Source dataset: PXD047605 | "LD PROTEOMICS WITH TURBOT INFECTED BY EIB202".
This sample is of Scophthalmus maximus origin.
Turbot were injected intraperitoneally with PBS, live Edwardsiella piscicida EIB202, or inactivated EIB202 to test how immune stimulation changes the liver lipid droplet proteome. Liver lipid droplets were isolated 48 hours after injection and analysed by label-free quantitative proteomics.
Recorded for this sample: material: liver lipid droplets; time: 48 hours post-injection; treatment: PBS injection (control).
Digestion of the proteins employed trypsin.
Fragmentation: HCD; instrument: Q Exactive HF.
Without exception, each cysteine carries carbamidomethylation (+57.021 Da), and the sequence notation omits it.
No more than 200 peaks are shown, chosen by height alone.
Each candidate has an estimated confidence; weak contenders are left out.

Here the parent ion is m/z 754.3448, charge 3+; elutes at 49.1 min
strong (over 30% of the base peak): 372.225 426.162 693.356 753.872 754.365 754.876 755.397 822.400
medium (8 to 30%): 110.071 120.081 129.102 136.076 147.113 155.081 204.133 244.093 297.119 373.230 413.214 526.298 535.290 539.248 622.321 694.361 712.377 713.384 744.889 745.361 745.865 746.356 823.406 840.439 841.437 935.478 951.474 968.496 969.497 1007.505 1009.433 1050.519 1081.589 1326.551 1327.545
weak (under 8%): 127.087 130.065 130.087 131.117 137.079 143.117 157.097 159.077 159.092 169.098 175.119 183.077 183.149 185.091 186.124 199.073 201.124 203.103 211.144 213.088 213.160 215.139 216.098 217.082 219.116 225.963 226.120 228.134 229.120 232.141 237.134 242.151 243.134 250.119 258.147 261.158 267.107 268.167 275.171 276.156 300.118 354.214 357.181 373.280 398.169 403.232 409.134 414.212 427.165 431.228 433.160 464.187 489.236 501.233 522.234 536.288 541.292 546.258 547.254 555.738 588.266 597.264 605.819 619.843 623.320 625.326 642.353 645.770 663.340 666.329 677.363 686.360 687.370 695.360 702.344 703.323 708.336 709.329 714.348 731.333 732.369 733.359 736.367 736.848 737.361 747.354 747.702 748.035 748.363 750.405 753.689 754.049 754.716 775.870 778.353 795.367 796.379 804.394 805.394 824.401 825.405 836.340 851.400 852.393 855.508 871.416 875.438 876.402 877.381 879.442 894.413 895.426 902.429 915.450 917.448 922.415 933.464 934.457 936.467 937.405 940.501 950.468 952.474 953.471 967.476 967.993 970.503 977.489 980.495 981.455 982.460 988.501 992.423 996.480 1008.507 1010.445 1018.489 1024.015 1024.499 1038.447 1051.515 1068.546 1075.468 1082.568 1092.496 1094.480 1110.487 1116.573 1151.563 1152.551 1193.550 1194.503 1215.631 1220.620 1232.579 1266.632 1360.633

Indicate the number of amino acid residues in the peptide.
Number of residues: 21.

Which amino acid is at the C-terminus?
K, that is, lysine.

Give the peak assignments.
372.225 y4 | 693.356 y7 | 822.400 y8 | 413.214 b4-H2O | 136.076 immonium Y | 1326.551 b12 | 622.321 y6 | 823.406 y8 isotope | 120.081 immonium F | 129.102 y1-H2O | 147.113 y1 | 694.361 y7 isotope | 1327.545 b12 isotope | 155.081 b2 | 1009.433 b9 | 535.290 y5 | 935.478 y9 | 1050.519 y10 | 373.230 y4 isotope | 204.133 y2 | 201.124 internal DL-CO | 268.167 b3 | 243.134 internal LE | 130.087 y1-NH3 | 546.258 b5 | 623.320 y6 isotope | 1051.515 y10 isotope | 217.082 internal DT | 1151.563 y11 | 894.413 b8 | 127.087 a2 | 1010.445 b9 isotope | 203.103 internal TT | 229.120 internal DL | 183.149 internal PL-CO | 431.228 b4 | 804.394 y8-H2O | 1110.487 b10 | 186.124 y2-H2O | 877.381 b8-NH3 | 403.232 a4 | 258.147 y3-NH3 | 536.288 y5 isotope | 433.160 internal DTTD | 215.139 internal LE-CO | 1194.503 b11-NH3 | 695.360 y7 2nd isotope | 226.120 internal PAG | 876.402 b8-H2O | 185.091 internal TT-H2O | 354.214 y4-H2O | 169.098 internal PA | 489.236 internal PLYD | 159.077 internal AS | 199.073 internal DT-H2O | 211.144 internal PL | 275.171 y3 | 137.079 immonium Y isotope | 805.394 y8-H2O isotope

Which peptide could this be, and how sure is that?
GPLYDSNFDTTDLEASYPAGK
Probability correct: 0.99

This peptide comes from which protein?
Sushi domain-containing protein (A0A8D3B9K5), residues 33 to 53 (shared; other genes: 3).